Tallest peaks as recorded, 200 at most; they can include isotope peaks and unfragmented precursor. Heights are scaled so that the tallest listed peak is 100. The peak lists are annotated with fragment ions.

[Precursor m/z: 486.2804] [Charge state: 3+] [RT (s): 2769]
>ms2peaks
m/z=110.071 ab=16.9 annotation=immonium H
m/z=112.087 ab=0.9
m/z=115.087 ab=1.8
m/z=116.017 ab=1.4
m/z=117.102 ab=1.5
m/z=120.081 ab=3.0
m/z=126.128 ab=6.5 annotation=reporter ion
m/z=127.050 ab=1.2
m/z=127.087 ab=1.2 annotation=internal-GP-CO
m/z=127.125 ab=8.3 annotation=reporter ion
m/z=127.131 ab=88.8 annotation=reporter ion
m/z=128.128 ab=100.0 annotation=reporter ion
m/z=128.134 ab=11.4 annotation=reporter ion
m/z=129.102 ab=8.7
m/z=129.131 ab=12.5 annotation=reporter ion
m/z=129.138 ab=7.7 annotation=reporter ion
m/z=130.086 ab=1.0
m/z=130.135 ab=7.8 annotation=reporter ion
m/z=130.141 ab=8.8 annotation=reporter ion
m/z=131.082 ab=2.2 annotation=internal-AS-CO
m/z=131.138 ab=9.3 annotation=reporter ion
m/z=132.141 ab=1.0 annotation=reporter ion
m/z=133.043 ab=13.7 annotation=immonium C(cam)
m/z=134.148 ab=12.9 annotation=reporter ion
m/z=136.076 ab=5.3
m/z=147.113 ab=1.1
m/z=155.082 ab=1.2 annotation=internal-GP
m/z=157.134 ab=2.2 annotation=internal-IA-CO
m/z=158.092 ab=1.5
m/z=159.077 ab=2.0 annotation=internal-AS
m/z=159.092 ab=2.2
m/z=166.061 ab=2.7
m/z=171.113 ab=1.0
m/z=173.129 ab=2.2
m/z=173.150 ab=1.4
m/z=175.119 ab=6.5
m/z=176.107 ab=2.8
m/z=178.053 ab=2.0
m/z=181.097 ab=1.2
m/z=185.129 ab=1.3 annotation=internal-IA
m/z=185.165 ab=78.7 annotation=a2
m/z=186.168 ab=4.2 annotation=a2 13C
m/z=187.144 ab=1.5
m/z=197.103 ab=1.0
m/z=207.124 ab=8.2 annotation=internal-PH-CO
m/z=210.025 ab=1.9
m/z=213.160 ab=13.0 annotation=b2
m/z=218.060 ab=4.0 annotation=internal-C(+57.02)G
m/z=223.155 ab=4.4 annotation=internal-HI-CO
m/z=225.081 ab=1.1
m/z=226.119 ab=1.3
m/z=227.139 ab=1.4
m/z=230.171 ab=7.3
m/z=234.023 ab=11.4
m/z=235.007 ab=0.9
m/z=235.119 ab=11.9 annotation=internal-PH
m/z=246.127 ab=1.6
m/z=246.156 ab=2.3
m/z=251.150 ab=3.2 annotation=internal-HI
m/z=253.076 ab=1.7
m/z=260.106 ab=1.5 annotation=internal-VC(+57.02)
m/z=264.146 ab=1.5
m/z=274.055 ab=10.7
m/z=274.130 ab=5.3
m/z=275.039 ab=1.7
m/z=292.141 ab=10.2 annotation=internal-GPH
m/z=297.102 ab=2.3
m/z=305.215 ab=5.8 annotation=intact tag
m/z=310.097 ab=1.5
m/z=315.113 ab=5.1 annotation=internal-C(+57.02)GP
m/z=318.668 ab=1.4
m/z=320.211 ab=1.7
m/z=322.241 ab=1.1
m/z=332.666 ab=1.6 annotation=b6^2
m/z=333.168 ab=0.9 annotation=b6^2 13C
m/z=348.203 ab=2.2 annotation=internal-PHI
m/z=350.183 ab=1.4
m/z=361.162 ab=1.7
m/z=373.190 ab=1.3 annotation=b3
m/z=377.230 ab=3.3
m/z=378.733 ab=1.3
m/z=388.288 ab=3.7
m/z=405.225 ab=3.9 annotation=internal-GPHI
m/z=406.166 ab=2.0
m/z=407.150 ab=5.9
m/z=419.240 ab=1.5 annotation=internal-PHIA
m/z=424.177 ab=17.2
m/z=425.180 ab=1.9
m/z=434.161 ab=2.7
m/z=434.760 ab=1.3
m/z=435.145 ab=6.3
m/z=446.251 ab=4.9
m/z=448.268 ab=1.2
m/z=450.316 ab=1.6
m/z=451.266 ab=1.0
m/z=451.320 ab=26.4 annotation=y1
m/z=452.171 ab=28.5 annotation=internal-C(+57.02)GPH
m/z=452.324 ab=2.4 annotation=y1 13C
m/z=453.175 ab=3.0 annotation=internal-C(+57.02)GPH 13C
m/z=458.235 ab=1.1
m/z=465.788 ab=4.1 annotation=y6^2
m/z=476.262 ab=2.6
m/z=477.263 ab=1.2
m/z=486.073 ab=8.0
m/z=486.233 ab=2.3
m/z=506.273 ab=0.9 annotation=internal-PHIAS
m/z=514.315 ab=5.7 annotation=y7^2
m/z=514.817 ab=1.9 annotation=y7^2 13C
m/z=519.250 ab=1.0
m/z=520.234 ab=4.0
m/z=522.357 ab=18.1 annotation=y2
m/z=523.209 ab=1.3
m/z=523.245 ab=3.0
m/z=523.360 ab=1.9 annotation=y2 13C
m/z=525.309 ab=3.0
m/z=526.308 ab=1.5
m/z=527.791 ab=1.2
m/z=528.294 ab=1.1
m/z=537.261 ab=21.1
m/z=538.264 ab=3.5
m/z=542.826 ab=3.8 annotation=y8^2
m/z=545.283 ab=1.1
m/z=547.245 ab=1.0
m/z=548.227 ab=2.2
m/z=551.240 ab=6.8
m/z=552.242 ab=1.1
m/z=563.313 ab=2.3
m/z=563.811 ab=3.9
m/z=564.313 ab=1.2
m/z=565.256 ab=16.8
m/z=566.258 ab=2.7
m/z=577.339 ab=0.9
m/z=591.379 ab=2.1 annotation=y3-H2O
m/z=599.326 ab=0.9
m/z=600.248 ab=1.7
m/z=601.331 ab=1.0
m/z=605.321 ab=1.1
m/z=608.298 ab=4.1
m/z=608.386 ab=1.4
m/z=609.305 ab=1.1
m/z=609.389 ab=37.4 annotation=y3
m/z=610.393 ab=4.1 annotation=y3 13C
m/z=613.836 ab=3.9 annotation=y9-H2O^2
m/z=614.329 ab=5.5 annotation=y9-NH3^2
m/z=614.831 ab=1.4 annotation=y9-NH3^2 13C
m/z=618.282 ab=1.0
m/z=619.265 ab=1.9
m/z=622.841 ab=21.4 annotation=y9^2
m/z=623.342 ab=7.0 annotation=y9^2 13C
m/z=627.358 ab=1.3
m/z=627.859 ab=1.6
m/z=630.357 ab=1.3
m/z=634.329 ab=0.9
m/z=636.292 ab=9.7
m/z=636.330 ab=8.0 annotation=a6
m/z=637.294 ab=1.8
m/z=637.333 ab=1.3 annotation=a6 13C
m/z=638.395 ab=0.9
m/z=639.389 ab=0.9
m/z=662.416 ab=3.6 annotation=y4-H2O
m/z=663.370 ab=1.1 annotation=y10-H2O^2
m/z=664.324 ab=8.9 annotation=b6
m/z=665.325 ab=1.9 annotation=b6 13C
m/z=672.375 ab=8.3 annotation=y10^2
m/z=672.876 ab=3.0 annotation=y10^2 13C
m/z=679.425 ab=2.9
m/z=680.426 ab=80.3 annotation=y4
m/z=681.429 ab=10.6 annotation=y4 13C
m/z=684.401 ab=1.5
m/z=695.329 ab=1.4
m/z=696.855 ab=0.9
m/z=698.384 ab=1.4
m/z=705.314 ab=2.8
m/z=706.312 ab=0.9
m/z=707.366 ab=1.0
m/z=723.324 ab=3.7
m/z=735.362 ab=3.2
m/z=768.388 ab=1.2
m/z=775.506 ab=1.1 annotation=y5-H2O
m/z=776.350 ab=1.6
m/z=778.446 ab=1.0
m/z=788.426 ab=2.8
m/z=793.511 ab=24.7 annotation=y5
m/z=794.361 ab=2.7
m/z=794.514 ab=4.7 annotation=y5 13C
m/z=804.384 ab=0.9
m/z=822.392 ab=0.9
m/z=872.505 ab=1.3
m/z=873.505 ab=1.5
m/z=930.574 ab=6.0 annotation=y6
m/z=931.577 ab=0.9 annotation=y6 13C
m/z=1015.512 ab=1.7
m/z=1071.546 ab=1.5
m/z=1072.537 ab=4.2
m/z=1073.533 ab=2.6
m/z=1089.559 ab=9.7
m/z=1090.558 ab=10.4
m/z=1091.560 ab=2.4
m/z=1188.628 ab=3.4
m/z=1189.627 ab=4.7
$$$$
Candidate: LVC(+57.02)GPHIASAK(+304.21)
Reliability: 99%
Modifications: carbamidomethylation on C3 and a TMTpro tag on K11 | Formula: C58[13C]7H110N16[15N]2O17S | Monoisotopic mass: 1455.8193 Da | Precursor error: +0.1 ppm | Intensity explained: 69% | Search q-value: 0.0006 | Protein match: Titin (Ttn, A2ASS6) | Organism: Mus musculus | Observed mass: 1455.819 Da

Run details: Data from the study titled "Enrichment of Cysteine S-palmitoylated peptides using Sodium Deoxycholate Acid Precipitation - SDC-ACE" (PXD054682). The study's record names Acyrthosiphon pisum and Mus musculus. Sample details: material: tissue membrane protein fraction (pooled TMT mix of six tissues); tmt channels: kidney, heart, brain, liver, brown adipose tissue, white adipose tissue (2 replicates each), tissue mixture; extract: SDC-ACE enriched de-palmitoylated peptides; method: TMTpro labelling, high pH RP fractionation, Orbitrap Exploris 480, HCD; fraction: high pH fraction 04. The protease used was trypsin. The fragments were produced by HCD.